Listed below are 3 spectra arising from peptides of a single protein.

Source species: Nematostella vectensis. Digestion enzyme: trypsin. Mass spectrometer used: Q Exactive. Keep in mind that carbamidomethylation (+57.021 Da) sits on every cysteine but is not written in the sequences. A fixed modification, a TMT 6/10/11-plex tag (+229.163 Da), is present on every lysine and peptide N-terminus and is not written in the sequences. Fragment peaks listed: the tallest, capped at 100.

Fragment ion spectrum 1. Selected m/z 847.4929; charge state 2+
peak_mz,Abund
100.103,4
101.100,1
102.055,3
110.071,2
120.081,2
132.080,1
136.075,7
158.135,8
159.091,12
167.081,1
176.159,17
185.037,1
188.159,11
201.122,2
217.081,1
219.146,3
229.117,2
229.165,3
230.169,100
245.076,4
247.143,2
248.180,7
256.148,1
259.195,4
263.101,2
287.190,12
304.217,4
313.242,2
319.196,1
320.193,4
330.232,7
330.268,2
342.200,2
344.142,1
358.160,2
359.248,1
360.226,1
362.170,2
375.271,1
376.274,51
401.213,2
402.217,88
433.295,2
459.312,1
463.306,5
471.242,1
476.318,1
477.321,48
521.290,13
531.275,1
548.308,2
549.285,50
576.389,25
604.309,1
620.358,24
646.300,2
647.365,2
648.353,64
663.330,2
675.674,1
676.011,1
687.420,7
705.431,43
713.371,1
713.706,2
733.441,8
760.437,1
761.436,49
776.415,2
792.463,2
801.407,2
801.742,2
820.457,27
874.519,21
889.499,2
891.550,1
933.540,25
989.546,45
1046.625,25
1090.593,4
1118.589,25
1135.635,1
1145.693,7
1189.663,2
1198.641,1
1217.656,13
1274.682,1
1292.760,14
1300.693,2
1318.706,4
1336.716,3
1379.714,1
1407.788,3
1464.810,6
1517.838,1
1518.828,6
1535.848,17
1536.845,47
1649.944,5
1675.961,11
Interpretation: GDFVLLDEVTK
Match confidence: 0.99
Matched peaks:
- 230.169: whole tag
- 402.217: b2
- 648.353: b4
- 376.274: y1
- 549.285: b3
- 761.436: b5
- 477.321: y2
- 989.546: b7
- 705.431: y4
- 820.457: y5
- 1046.625: y7
- 933.540: y6
- 576.389: y3
- 1118.589: b8
- 620.358: a4
- 874.519: b6
- 1292.760: y9
- 1217.656: b9
- 521.290: a3
- 287.190: b1
- 733.441: a5
- 1145.693: y8
- 687.420: y4-H2O
- 1318.706: b10
- 259.195: a1
- 1090.593: a8
- 245.076: internal DE
- 1407.788: y10
- 102.055: imm. E
- 219.146: internal FV-CO
- 120.081: imm. F
- 1189.663: a9
- 229.117: internal LD
- 342.200: internal LLD
- 362.170: internal DFV
- 1300.693: b10-H2O
- 201.122: internal VT
- 247.143: internal FV
- 358.160: internal LDE
- 263.101: internal DF
- 360.226: internal FVL
- 459.312: y2-H2O
- 471.242: internal LLDE
- 217.081: internal DE-CO
- 359.248: y1-NH3
- 531.275: b3-H2O
- 344.142: internal DEV

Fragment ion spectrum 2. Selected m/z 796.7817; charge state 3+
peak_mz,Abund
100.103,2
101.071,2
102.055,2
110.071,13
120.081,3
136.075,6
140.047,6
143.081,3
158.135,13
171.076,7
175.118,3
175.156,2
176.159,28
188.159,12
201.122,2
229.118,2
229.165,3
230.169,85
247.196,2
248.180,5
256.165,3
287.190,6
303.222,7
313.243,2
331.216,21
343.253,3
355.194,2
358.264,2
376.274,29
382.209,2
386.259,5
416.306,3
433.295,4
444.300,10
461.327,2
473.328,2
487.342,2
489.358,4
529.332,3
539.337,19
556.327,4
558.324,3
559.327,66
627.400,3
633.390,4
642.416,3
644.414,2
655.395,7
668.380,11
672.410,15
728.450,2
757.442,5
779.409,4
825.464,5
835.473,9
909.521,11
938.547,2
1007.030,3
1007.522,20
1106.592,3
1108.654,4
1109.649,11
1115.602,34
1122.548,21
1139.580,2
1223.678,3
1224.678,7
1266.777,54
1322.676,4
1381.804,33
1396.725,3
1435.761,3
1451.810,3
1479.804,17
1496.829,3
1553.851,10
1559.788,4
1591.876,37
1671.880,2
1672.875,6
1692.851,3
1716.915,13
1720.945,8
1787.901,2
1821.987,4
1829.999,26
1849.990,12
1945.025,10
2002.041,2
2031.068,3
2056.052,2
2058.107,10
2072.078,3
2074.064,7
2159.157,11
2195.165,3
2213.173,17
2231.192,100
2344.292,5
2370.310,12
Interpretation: TLDIYGDDKIQEYK
Match confidence: 0.99
Matched peaks:
- 230.169: whole tag
- 559.327: b3
- 1266.777: y6
- 1381.804: y7
- 376.274: y1
- 1829.999: y11
- 331.216: b1
- 1122.548: b8
- 1007.522: b7
- 539.337: y2
- 1479.804: b9
- 672.410: b4
- 1716.915: y10
- 1849.990: b12
- 668.380: y3
- 909.521: y5
- 1553.851: y9
- 1945.025: y12
- 444.300: b2
- 2058.107: y13
- 835.473: b5
- 1720.945: b11
- 303.222: a1
- 136.075: imm. Y
- 779.409: y4-NH3
- 1821.987: a12
- 1496.829: y8
- 1007.030: b13^2+
- 416.306: a2
- 1451.810: a9
- 358.264: y1-H2O
- 644.414: a4
- 102.055: imm. E
- 101.071: imm. Q
- 229.118: internal LD
- 201.122: internal LD-CO
- 728.450: internal KIQE

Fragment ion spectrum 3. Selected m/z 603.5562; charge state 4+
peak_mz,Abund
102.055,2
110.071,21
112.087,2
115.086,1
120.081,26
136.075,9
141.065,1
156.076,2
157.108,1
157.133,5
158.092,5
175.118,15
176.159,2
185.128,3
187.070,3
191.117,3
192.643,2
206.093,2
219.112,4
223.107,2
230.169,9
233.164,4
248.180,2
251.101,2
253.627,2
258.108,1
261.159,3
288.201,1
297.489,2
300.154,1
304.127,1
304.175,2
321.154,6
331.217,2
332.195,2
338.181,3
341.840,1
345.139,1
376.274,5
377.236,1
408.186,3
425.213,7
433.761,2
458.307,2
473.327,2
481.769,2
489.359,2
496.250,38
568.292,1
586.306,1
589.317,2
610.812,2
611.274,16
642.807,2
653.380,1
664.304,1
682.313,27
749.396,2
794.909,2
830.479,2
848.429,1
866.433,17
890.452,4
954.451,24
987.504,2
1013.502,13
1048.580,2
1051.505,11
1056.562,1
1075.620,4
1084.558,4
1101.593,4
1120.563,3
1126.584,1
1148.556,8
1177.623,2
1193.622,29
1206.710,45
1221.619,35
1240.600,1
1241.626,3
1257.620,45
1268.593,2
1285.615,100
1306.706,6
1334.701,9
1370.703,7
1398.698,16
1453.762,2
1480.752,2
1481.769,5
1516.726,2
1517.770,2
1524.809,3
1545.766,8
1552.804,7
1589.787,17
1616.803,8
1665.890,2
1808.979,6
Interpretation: EM(ox)YERPPHIFALADASYR
Match confidence: 0.99
Matched peaks:
- 1285.615: b8
- 1257.620: a8
- 496.250: y4
- 1221.619: b8-CH4SO
- 682.313: y6
- 120.081: imm. F
- 954.451: b5
- 110.071: imm. H
- 866.433: y8
- 611.274: y5
- 1398.698: b9
- 175.118: y1
- 1013.502: y9
- 1051.505: b6
- 1334.701: b9-CH4SO
- 230.169: whole tag
- 136.075: imm. Y
- 1616.803: b11
- 1545.766: b10
- 1148.556: b7
- 1370.703: a9
- 1552.804: b11-CH4SO
- 425.213: y3
- 321.154: y2-NH3
- 1481.769: b10-CH4SO
- 157.133: internal AL-CO
- 158.092: y1-NH3
- 219.112: internal FA
- 890.452: b5-CH4SO
- 1084.558: b7-CH4SO
- 233.164: internal IF-CO
- 191.117: internal FA-CO
- 338.181: y2
- 185.128: internal AL
- 1120.563: a7
- 261.159: internal IF
- 408.186: y3-NH3
- 187.070: internal AD
- 332.195: internal IFA
- 223.107: internal SY-CO
- 102.055: imm. E
- 331.217: a1
- 1268.593: b8-NH3
- 112.087: imm. R-NH3
- 251.101: internal SY
- 987.504: b6-CH4SO
- 1665.890: b12-CH4SO
- 1517.770: a10
- 300.154: internal LAD
- 848.429: y8-H2O
- 157.108: y1-H2O
- 258.108: internal ADA
- 345.139: internal ADAS
- 664.304: y6-H2O
- 1126.584: y10

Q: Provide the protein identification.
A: Uncharacterized protein (NEMVEDRAFT_v1g91061, A7RRW9).

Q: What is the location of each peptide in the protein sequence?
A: GDFVLLDEVTK (12-22), TLDIYGDDKIQEYK (54-67), EMYERPPHIFALADASYR (70-87).

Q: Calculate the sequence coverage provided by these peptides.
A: 43/1001 residues (4%).